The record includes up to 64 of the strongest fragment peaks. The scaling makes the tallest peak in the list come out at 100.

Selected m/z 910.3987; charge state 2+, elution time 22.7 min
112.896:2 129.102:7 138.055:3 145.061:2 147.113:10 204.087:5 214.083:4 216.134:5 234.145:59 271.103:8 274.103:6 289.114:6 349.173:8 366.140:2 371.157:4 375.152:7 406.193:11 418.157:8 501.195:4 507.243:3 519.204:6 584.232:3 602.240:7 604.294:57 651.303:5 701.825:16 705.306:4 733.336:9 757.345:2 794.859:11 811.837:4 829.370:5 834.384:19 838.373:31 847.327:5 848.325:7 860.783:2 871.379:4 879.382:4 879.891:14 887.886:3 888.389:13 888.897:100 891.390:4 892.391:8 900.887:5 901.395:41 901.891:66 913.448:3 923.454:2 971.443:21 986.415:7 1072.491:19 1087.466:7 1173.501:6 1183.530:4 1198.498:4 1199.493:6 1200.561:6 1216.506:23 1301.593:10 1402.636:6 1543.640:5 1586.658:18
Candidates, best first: {"[Carbamyl]-TSGETTQTHTEPTGDSK": "almost certain"}
Share of listed intensity explained: 72%; Bond coverage: 15 of 16; From protein: Proliferation marker protein Ki-67 (MKI67, P46013); Location: 2504-2520; Organism: Homo sapiens; Neutral mass: 1818.783 Da
Assignments:
- 129.102: y1-H2O
- 145.061: b1
- 147.113: y1
- 214.083: b2-H2O
- 216.134: y2-H2O
- 234.145: y2
- 271.103: b3-H2O
- 274.103: int. SGE
- 289.114: b3
- 349.173: y3
- 371.157: int. PTGD
- 375.152: int. SGET
- 406.193: y4
- 418.157: b4
- 501.195: b5-H2O
- 507.243: y5
- 519.204: b5
- 602.240: b6-H2O
- 604.294: y6
- 651.303: y12²⁺
- 701.825: y13²⁺
- 733.336: y7
- 757.345: y14-H2O²⁺
- 794.859: y15²⁺
- 829.370: y16-H2O²⁺
- 834.384: y8
- 838.373: y16²⁺
- 901.395: precursor-H2O²⁺
- 901.891: precursor-NH3²⁺
- 971.443: y9
- 986.415: b9
- 1072.491: y10
- 1087.466: b10
- 1183.530: y11-NH3
- 1198.498: b11-H2O
- 1199.493: b11-H2O M+1
- 1216.506: b11
- 1301.593: y12
- 1402.636: y13
- 1586.658: b15

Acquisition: Taxonomy: Homo sapiens. Conditions of this sample: material: cells; strain: 143B.TK- and its rho0 derivative (mixed); method: SILAC labelling, Q Exactive; silac mix: rho0 cells versus parental 143B.TK- cells. Proteins were cut into peptides with trypsin. Which fragmentation method? HCD.